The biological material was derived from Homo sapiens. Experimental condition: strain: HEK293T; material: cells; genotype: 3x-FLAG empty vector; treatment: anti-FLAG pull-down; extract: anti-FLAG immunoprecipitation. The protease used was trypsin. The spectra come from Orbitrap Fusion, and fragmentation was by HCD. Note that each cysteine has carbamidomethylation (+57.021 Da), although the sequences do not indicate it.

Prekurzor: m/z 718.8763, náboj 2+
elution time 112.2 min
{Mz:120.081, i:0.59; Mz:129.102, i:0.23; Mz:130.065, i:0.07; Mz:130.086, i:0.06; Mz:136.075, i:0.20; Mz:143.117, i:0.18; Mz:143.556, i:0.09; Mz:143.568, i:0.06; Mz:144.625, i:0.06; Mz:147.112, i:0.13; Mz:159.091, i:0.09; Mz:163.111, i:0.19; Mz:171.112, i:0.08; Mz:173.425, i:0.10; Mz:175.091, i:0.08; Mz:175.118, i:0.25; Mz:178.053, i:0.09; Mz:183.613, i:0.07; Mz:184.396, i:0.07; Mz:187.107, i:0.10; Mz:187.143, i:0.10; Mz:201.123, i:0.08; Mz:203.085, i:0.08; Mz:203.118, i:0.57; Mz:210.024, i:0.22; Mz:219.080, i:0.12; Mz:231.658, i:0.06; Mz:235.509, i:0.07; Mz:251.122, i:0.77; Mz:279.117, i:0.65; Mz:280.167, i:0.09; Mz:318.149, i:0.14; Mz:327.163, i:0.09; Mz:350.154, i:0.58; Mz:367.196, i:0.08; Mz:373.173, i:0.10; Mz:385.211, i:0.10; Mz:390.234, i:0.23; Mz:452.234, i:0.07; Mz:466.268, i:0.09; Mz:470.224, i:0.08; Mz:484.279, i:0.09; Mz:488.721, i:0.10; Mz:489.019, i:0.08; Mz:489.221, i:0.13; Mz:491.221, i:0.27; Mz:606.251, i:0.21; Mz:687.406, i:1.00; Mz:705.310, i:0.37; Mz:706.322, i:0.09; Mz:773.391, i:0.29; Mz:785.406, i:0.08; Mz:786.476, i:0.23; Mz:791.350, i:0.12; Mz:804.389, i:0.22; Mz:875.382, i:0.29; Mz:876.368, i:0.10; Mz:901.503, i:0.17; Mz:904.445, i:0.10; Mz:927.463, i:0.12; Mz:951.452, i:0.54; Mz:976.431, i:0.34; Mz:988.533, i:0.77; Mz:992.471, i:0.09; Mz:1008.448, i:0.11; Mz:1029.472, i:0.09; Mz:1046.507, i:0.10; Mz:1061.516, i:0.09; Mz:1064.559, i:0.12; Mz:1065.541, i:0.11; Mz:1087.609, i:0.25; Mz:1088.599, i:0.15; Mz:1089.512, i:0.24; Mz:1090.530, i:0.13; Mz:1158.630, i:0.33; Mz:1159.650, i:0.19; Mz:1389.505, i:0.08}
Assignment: FMAVSDVPSLSVGK (confident)
Molecular formula: C64H105N15O20S | Calculated mass: 1435.7381 Da | Error: -0.0 ppm | Bonds covered: 8 of 13 | Species: Homo sapiens | Observed mass: 1435.738 Da | Order not shown by the fragments: F1-M2, P8-L10, S11-G13
Labelled peaks: 147.11 = y1 +K | 390.23 = y4 +SVG | 687.41 = y7 +PSL | 786.48 = y8 +V | 901.50 = y9 +D | 988.53 = y10 +S | 1087.61 = y11 +V | 1158.63 = y12 +A | 279.12 = b2 +FM | 350.15 = b3 +A | 129.10 = y1-H2O | 130.09 = y1-NH3 | 187.11 = y2-NH3 | 251.12 = a2 | 373.17 = int(AVSD) | 385.21 = int(PSLS) | 484.28 = int(PSLSV) | 120.08 = imm F